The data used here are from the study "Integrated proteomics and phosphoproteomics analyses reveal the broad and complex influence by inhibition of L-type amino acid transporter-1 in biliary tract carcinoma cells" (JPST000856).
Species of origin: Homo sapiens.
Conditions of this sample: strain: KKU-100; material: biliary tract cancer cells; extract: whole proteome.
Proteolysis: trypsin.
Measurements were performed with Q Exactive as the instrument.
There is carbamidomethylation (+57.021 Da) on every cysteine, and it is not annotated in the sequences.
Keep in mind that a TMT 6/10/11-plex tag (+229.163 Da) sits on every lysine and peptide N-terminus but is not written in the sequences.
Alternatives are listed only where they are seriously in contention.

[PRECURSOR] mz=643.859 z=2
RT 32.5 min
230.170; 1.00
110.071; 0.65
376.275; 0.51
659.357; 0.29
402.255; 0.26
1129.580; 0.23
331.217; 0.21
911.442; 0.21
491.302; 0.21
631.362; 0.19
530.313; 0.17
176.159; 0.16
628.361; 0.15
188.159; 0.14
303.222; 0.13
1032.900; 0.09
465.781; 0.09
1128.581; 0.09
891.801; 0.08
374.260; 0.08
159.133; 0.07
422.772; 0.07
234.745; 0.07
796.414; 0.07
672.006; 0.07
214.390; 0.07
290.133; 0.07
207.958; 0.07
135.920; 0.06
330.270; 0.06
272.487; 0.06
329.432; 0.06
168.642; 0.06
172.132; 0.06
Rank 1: TAQEHDK
Chance of being right: 99%
Competing matches: n/a
PTMs: only the fixed ones; Chemical formula: C49[13C]8H93N13[15N]2O18; Calculated monoisotopic mass: 1285.7032 Da; Backbone bonds with an ion: 6 of 6; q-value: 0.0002; Protein: Vacuolar protein sorting-associated protein VTA1 homolog (VTA1, Q9NP79); Taxon: Homo sapiens; Neutral mass: 1285.703 Da; Order not shown by the fragments: none
What each peak is:
376.275 → y1
491.302 → y2
628.361 → y3
331.217 → b1
402.255 → b2
530.313 → b3
659.357 → b4
796.414 → b5
911.442 → b6
303.222 → a1
374.260 → a2
631.362 → a4
110.071 → Imm-H
230.170 → tag ion